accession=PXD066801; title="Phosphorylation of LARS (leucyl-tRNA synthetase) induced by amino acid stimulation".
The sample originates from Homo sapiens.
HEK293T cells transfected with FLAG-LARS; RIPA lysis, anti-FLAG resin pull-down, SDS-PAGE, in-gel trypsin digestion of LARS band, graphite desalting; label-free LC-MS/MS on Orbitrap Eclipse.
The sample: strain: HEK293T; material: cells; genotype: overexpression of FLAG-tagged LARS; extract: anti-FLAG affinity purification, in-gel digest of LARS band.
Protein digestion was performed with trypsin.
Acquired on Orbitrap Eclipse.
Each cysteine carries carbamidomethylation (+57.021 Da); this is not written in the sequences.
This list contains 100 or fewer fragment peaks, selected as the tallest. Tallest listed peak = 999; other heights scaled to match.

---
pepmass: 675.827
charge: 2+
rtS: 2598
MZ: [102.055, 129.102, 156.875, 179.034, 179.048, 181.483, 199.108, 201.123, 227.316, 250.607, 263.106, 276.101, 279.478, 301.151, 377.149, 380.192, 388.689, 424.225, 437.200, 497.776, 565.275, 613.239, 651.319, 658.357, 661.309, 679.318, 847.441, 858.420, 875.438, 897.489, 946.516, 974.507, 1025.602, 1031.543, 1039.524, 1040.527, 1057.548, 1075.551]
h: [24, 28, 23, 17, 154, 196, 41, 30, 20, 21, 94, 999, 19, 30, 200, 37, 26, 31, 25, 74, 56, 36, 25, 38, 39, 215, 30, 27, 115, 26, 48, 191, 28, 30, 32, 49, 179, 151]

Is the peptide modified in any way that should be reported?
Negative.

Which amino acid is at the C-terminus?
Cysteine (C).

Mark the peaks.
y1 +C at 179.048; y2 +P at 276.101; y3 +T at 377.149; b3 +ELH at 380.192; b5 +GQ at 565.275; b6 +N at 679.318; b7++ +P at 388.689; b8 +V at 875.438; b9 +V at 974.507; b10 +T at 1075.551; b6-H2O at 661.309; b8-NH3 at 858.420; b10-H2O at 1057.548; a1 at 102.055; a6 at 651.319; a8 at 847.441; a9 at 946.516; internal TP at 199.108; internal VT at 201.123

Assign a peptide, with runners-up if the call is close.
ELHGQNPVVTPC 99%